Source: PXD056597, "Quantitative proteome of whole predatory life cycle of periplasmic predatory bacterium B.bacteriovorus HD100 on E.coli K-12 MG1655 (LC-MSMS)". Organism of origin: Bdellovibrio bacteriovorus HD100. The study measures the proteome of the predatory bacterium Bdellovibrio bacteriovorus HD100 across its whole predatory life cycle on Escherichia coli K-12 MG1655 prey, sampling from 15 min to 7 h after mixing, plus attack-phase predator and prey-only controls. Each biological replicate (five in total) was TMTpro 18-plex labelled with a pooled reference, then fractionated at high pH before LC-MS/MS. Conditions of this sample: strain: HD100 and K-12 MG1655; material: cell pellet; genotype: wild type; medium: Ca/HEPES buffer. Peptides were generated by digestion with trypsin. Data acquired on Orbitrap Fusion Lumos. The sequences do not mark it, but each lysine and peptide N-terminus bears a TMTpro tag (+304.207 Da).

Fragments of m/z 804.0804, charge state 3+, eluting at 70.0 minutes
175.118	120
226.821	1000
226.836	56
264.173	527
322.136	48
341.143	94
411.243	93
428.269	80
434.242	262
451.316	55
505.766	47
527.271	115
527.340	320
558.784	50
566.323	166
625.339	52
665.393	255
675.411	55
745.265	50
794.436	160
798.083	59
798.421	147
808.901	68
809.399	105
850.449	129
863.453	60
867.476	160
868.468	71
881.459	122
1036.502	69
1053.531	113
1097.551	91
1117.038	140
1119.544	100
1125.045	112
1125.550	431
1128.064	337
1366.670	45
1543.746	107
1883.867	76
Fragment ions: {"y1": 175.12, "y3": 428.27, "y4": 527.34, "y4^2+": 264.17, "y7": 867.48, "y7^2+": 434.24, "y9": 1053.53, "y9^2+": 527.27, "y14^2+": 808.90, "b3": 566.32, "b4": 665.39, "b5": 794.44, "b6": 881.46, "b12": 1543.75, "b15": 1883.87, "y3-NH3": 411.24, "y5-NH3": 625.34, "y7-NH3": 850.45, "y9-NH3": 1036.50, "b6-H2O": 863.45, "b8-H2O": 1097.55, "precursor-H2O^3+": 798.08, "internal SFS": 322.14, "internal PQD": 341.14, "precursor-H2O^3+ iso1": 798.42, "y14^2+ iso1": 809.40}
First choice: GGFVESFSLEGEPQDVPRR [99%]
Mods: only the fixed ones | Chemical formula: C100[13C]7H165N27[15N]2O34 | Mass error: -2.3 ppm | Explained intensity: 59% | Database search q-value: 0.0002 | From protein: Mannose-6-phosphate isomerase (manA, Q6MJ64) | Location: 27-45 | Precursor neutral mass: 2409.219 Da | Order not fixed by the main ion series: G1-F3, F7-E10, G11-E12, P13-D15, P17-R18